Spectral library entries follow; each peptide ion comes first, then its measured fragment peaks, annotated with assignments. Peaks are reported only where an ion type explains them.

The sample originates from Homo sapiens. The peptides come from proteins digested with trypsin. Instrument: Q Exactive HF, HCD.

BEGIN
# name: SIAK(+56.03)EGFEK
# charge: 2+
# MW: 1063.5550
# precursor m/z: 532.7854
|Ion m/z|Relative|assignment|
|:---|:---|:---|
|84.082|13.7|Imm-K-NH3|
|86.097|30.6|Imm-L/I|
|102.056|3.7|Imm-E|
|129.103|7.5|y1-H2O|
|130.087|2.9|y1-NH3|
|147.113|6.7|y1|
|173.129|100.0|a2|
|183.113|7.9|b2-H2O|
|201.124|22.5|b2|
|256.166|8.1|int. AK(+56.03)|
|258.146|3.3|y2-H2O|
|385.212|3.1|int. AK(+56.03)E|
|423.224|2.6|y3|
|432.728|5.3|y7^2|
|480.247|12.9|y4|
|591.277|4.9|y5-H2O|
|609.289|21.2|y5|
|793.412|12.9|y6|
|864.449|52.3|y7|
END
Posterior probability: 90%